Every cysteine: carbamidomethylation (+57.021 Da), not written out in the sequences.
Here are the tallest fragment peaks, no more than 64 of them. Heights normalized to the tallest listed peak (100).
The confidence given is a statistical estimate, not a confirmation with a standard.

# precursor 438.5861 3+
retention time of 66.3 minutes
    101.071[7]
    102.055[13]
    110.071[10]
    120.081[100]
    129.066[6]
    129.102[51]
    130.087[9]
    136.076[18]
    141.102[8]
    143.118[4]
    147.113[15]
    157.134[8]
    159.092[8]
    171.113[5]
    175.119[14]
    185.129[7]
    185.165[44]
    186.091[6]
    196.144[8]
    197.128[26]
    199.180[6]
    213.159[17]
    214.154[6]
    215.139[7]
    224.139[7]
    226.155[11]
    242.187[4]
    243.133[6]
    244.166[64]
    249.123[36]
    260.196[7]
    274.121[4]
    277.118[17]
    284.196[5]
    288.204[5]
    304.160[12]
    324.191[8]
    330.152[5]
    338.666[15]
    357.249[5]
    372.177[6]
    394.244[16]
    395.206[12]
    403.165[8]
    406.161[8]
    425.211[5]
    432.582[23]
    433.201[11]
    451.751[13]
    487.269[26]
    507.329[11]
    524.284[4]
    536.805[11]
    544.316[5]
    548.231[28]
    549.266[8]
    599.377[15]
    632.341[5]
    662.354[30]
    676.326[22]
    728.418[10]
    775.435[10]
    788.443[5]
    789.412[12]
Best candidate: QLVALLKDEER
Posterior probability: 0.99
Other contenders: none
Formula: C57H100N16O19
Share of listed intensity explained: 30%
Cleavages seen: 9 of 10
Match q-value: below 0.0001
Taxon: Nematostella vectensis
Observed mass: 1312.736 Da
Marked peaks: 101.071 a1, 102.055 imm. E, 175.119 y1, 214.154 a2, 224.139 b2-H2O, 284.196 int. LVA, 304.160 y2, 324.191 b3-NH3, 330.152 y5-NH3++, 338.666 y5++, 394.244 b4-H2O, 395.206 y6++, 432.582 precursor-H2O+++, 433.201 y3, 451.751 y7++, 487.269 y8++, 507.329 b5-H2O, 536.805 y9++, 548.231 y4, 676.326 y5, 789.412 y6

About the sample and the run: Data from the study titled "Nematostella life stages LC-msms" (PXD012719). The analysed material came from Nematostella vectensis. Proteins were cut into peptides with trypsin. Spectra from Q Exactive, fragmentation method HCD.